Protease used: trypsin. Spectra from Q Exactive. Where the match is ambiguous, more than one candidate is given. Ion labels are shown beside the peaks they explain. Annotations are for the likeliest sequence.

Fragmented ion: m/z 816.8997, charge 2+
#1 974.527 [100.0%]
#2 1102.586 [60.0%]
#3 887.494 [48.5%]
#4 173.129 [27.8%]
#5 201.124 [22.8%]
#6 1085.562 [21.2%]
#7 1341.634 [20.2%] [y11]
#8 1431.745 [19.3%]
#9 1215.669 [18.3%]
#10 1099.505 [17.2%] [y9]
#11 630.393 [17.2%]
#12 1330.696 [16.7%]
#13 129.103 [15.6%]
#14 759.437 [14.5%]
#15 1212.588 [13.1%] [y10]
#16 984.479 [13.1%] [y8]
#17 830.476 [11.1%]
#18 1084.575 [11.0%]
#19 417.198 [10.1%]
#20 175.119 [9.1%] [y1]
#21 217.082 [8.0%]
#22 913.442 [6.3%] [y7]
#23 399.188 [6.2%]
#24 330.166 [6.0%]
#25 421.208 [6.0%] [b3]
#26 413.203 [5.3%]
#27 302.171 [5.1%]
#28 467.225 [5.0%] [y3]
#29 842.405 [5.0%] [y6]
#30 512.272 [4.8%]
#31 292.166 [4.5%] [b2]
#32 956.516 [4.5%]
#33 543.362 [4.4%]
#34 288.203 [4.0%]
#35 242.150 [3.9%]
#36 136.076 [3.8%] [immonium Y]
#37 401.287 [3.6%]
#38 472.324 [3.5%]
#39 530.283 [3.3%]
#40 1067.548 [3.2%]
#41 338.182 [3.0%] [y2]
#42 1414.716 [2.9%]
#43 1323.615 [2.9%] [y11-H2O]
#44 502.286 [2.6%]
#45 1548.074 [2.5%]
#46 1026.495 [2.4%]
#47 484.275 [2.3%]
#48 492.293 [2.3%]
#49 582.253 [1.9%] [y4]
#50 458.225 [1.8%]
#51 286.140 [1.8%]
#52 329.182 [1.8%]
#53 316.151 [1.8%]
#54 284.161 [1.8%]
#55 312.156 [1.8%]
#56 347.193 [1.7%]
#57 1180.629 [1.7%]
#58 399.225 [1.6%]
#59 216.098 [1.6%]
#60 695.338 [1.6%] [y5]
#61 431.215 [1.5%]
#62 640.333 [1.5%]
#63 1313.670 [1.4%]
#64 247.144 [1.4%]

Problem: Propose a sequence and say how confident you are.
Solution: YKEIDAAFIDEYR - firm
Another precursor seems to contribute: TVTDLQSGAESAALLR, charge 2, m/z 816.43; its peaks: b2 201.124, y2 288.203, b3 302.171, y3 401.287, b4 417.198, y4 472.324, b5 530.283, y5 543.362, y6 630.393, y7 759.437, y8 830.476, y9 887.494, y10 974.527, y11 1102.586, y12 1215.669, y13 1330.696, y14 1431.745